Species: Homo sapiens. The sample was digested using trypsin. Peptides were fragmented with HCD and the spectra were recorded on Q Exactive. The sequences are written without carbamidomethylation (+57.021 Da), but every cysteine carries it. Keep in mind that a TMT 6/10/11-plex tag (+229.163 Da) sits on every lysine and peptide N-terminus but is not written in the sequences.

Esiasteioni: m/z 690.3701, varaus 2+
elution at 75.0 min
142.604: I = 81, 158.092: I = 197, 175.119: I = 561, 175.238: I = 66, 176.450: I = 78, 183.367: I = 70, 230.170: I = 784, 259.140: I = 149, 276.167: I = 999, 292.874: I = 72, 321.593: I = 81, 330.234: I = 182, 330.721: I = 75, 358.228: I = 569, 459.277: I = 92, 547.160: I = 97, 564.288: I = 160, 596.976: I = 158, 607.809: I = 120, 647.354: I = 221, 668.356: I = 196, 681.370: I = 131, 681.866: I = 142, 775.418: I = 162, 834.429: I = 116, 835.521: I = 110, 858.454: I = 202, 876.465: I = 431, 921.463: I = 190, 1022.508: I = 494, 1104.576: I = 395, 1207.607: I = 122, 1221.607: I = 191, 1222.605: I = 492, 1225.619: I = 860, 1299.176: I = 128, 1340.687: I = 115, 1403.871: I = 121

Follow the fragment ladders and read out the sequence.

Precursor neutral mass is 1378.726 Da (m/z 690.3701, charge state 2+).

Beginning at water plus a proton (19.018), read the y ions from the C-terminus:
y1 175.119: +156.101 = R
y2 276.167: +101.048 = T
y 834.429: +558.262 = a gap that this step does not resolve
y 921.463: +87.034 = S
y 1022.508: +101.045 = T
Final y -> MH+: 357.22 = Q with the terminal +229.16

Here is the b series, read from the N-terminus and starting from a proton (1.007):
b1 358.228: +357.221 = Q with the terminal +229.16
b2 459.277: +101.049 = T
b4 647.354: +188.077 = a gap consistent with G + M, or S + T
b5 775.418: +128.064 = Q
b6 876.465: +101.047 = T
b8 1104.576: +228.111 = a gap consistent with D + L/I, or E + V, or M + P
From the final b ion to the full peptide (MH+, water subtracted): 257.15 = a gap consistent with R + T

b 647.354 plus y 834.429 differs from the neutral mass plus two protons by 101.04 = T

Reading, N- to C-terminus: QTSTQT{228.111}TR (unresolved stretches are given as masses).

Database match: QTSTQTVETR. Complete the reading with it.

The gap of 228.111 is VE, calculated 228.111.
Its calculated mass is 1378.726 Da, and the precursor gives 1378.726.

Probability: 99%
Assigned peaks: 158.092 y1-NH3; 175.119 y1; 230.170 tag ion; 259.140 y2-NH3; 276.167 y2; 330.234 a1; 358.228 b1; 459.277 b2; 647.354 b4; 681.370 precursor-H2O²⁺; 681.866 precursor-NH3²⁺; 775.418 b5; 834.429 y7; 858.454 b6-H2O; 876.465 b6; 921.463 y8; 1022.508 y9; 1104.576 b8